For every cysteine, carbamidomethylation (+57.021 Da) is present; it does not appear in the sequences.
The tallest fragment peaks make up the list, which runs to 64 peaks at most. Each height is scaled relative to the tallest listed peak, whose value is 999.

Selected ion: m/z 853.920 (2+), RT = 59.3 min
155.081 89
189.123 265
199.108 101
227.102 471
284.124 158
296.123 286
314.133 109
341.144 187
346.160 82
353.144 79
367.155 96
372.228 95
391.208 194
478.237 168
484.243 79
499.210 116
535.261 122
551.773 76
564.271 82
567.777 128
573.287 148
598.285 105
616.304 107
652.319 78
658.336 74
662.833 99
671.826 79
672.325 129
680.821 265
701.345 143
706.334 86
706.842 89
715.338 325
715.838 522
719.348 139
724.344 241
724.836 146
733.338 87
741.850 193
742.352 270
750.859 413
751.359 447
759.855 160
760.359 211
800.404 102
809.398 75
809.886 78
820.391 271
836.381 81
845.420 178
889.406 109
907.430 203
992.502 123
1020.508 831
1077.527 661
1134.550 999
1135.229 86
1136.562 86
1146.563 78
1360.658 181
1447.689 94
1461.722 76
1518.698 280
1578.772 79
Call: RYASGPSTSLGGPESAVA
Posterior probability: 0.99
Formula: C72H115N21O27
Calculated monoisotopic mass: 1705.8271 Da
Matched intensity: 79%
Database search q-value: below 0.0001
Observed mass: 1705.825 Da
Residues whose order the peaks leave open: R1-A3, P6-S7
Marked peaks:
- internal-GP, 155.081
- y2, 189.123
- internal-PE-CO, 199.108
- internal-PE, 227.102
- internal-GPE, 284.124
- internal-PES-H2O, 296.123
- internal-PES, 314.133
- internal-GGPE, 341.144
- b3, 391.208
- b4, 478.237
- b5, 535.261
- b12++, 567.777
- y6, 573.287
- b13++, 616.304
- b14-H2O++, 671.826
- b14-NH3++, 672.325
- b14++, 680.821
- b7-H2O, 701.345
- b15-H2O++, 715.338
- b15-NH3++, 715.838
- b7, 719.348
- b15++, 724.344
- b16-H2O++, 750.859
- b16-NH3++, 751.359
- b16++, 759.855
- b16++ 13C, 760.359
- y9, 800.404
- b17++, 809.398
- b8, 820.391
- parent-NH3++, 845.420
- b9-H2O, 889.406
- b9, 907.430
- b10, 1020.508
- b11, 1077.527
- b12, 1134.550
- b14, 1360.658
- b15, 1447.689
- b16, 1518.698

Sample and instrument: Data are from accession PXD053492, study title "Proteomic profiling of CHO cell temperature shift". Species sampled: Cricetulus griseus. Sample conditions: strain: CHO-K1 (monoclonal antibody producing); material: cells; medium: SFM-II; treatment: temperature shift to 31 °C. Protein cleavage by trypsin. Precursors were fragmented using HCD; instrument: Orbitrap Eclipse.